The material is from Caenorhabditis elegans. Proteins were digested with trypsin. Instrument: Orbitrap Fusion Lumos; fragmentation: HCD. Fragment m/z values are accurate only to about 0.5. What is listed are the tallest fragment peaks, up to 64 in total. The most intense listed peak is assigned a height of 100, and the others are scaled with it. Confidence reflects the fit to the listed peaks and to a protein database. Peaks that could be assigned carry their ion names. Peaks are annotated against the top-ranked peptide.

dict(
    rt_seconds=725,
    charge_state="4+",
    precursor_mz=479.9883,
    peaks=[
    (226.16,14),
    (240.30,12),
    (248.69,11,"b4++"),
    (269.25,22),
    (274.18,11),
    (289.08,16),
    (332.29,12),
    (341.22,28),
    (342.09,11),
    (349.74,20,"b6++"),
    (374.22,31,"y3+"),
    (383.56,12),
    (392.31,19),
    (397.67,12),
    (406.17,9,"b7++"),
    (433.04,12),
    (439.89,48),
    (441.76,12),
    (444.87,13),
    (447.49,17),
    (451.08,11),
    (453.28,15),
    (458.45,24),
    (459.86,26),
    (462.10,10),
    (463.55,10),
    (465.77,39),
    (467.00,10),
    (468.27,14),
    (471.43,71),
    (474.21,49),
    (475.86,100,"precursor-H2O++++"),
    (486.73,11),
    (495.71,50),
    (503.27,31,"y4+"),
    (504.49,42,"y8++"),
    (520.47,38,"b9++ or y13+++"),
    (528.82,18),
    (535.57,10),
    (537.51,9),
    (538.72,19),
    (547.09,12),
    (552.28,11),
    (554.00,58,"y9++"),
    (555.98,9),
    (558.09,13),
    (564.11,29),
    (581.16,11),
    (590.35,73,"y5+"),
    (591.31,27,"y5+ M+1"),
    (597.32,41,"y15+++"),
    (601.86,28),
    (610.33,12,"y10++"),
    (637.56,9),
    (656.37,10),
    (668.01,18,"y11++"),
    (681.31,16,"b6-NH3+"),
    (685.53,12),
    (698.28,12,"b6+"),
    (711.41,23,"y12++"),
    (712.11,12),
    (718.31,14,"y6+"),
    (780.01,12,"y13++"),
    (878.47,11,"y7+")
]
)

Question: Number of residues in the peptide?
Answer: It contains 16 residues.

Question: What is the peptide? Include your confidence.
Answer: KVMHSDIVEC[Carbamidomethyl]KSEAQR
Match probability: 99%

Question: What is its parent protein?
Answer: Nematode cuticle collagen N-terminal domain-containing protein (col-124, Q9NAR3), residues 44 to 59.

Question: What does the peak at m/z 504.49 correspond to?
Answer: The signal at m/z 504.49 corresponds to y8++, namely the last 8 residues (ECKSEAQR), charge 2+.

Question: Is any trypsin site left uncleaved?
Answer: Cleavage did not occur after K1 and K11; the total is 2.